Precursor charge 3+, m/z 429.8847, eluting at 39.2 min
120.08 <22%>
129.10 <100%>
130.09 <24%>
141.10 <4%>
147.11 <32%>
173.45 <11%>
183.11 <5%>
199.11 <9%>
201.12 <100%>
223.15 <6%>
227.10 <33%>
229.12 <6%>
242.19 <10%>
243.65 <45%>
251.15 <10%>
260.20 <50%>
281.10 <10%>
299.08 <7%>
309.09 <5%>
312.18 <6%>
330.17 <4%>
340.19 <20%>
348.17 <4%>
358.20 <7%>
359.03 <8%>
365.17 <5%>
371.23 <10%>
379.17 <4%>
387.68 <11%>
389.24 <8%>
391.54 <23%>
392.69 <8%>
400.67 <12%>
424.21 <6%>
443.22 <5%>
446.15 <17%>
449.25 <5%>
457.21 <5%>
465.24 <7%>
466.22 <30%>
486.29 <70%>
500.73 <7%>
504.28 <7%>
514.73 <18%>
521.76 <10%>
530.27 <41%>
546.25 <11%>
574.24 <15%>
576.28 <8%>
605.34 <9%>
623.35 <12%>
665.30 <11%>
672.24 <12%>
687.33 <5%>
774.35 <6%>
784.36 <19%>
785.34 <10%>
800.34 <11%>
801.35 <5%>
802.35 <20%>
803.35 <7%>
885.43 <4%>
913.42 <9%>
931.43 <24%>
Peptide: DLKFC[Carboxymethyl]HPELK
Posterior probability: 99%
Next best: none in contention
Modifications: carboxymethylation on C5; Monoisotopic mass: 1286.6329 Da; Precursor mass error: -0.5 ppm; Intensity explained: 81%; Backbone bonds with an ion: 9 of 9; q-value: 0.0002; Residues the ladder does not order: none
Fragment annotation: 147.11 = y(1), 260.20 = y(2), 389.24 = y(3), 486.29 = y(4), 243.65 = y(4)²⁺, 623.35 = y(5), 312.18 = y(5)²⁺, 784.36 = y(6), 392.69 = y(6)²⁺, 931.43 = y(7), 466.22 = y(7)²⁺, 530.27 = y(8)²⁺, 391.54 = y(9)³⁺, 229.12 = b(2), 504.28 = b(4), 665.30 = b(5), 802.35 = b(6), 514.73 = b(8)²⁺, 129.10 = y(1)-H2O, 130.09 = y(1)-NH3, 242.19 = y(2)-H2O, 371.23 = y(3)-H2O, 605.34 = y(5)-H2O, 913.42 = y(7)-H2O, 457.21 = y(7)-H2O²⁺, 521.76 = y(8)-NH3²⁺, 340.19 = b(3)-NH3, 201.12 = a(2), 424.21 = precursor-NH3³⁺, 199.11 = internal-PE-CO, 227.10 = internal-PE, 281.10 = internal-FC[Carboxymethyl]-CO, 299.08 = internal-C[Carboxymethyl]H, 309.09 = internal-FC[Carboxymethyl], 446.15 = internal-FC[Carboxymethyl]H, 574.24 = internal-KFC[Carboxymethyl]H, 120.08 = imm. F

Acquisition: The material is from Homo sapiens. The study tests whether conditioned medium from human adipose-derived mesenchymal stromal cells promotes fibrosis resolution in vitro, and whether cytokine priming of the cells enhances this effect. The secreted proteome of resting and cytokine-primed stromal cell conditioned medium from four donors was profiled by label-free LC-MS/MS. The sample: strain: adipose-derived mesenchymal stromal cells; material: conditioned medium; treatment: none (resting); extract: proteins retained on 3 kDa filter. Proteolytic enzyme: trypsin. Instrument = Orbitrap Fusion.